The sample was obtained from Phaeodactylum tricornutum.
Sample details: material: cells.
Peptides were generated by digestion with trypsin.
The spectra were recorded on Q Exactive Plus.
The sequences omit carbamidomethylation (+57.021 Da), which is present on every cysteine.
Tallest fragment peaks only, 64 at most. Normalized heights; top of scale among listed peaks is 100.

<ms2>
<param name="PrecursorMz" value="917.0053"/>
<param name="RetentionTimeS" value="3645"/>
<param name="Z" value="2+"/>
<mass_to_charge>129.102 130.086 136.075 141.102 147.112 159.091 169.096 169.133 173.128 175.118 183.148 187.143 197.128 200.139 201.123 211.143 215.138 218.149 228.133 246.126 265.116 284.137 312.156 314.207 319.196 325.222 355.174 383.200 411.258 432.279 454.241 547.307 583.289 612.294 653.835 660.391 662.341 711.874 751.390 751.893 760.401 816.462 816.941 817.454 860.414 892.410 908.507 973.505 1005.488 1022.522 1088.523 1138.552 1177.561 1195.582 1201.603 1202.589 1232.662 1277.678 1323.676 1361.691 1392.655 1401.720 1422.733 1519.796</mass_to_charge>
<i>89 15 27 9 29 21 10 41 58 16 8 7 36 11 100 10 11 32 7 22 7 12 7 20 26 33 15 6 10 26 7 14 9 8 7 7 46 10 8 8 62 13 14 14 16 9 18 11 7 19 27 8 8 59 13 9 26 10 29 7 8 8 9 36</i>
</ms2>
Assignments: y1 +K at 147.112; y2 +A at 218.149; y3 +T at 319.196; y4 +L at 432.279; y5 +D at 547.307; y6 +L at 660.391; y8 +TF at 908.507; y10 +DD at 1138.552; y11 +G at 1195.582; y12 +K at 1323.676; y12++ at 662.341; y13 +V at 1422.733; y13++ at 711.874; y14 +P at 1519.796; y14++ at 760.401; y15++ +L at 816.941; b2 +SL at 201.123; b3 +L at 314.207; b4 +P at 411.258; b13 at 1401.720; y1-H2O at 129.102; y1-NH3 at 130.086; y2-H2O at 200.139; y11-H2O at 1177.561; y14-H2O++ at 751.390; y14-NH3++ at 751.893; a2 at 173.128; internal PV-CO at 169.133; internal LP-CO at 183.148; internal LT-CO at 187.143; internal PV at 197.128; internal LP at 211.143; internal LT at 215.138; internal PVK at 325.222; internal PVKGDD at 612.294
Leading candidate: SLLPVKGDDTFLDLTAK, firm, 99%
Molecular formula: C83H137N19O27
Calculated monoisotopic mass: 1831.9931 Da
Cleavages seen: 13 of 16
Order not fixed by the main ion series: S1-L2, T10-F11